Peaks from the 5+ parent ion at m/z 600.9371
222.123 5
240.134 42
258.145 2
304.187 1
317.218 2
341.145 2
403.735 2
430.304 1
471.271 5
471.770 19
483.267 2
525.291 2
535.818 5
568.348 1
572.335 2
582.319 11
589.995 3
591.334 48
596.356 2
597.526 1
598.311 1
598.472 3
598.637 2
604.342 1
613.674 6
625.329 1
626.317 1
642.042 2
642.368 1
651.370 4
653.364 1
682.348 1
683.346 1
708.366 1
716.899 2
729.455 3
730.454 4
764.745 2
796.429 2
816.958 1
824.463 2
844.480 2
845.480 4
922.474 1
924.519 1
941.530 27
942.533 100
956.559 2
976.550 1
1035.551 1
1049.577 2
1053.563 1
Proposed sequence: RIVTHAQLLEQHRGQALPQDLLHQAK (90%)
Explained intensity: 9%
Backbone bonds with an ion: 9 of 25
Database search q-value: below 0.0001
Measured neutral mass: 2999.649 Da
Order not shown by the fragments: R1-H5, A6-Q7, L8-Q15, P18-Q19, H23-K26
Peak annotations: {"y_4": 483.267, "y_5 +L": 596.356, "y_7 +DL": 824.463, "y_9 +PQ": 1049.577, "y_9²⁺": 525.291, "b_5²⁺": 304.187, "b_7²⁺ +AQ": 403.735, "b_15³⁺": 589.995, "b_16³⁺ +A": 613.674, "b_17²⁺ +L": 976.550, "b_17³⁺": 651.370, "b_20³⁺ +PQD": 764.745, "b_10-H2O²⁺": 572.335}
Apparently also in the isolation window: EKPDGELLGIK (2+), giving b_2 258.145, y_3 317.218, y_4 430.304, y_7 729.455, y_8 844.480, y_9 941.530

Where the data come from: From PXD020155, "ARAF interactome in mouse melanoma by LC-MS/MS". The origin of the sample is Mus musculus. Recorded for this sample: strain: NRAS-mutated mouse melanoma cells; material: cultured melanoma cells; medium: HAM F-12 with 10% fetal bovine serum; extract: anti-ARAF immunoprecipitation, on-bead tryptic digest. Cleaved with trypsin. Instrument = Q Exactive HF-X; fragmentation = HCD.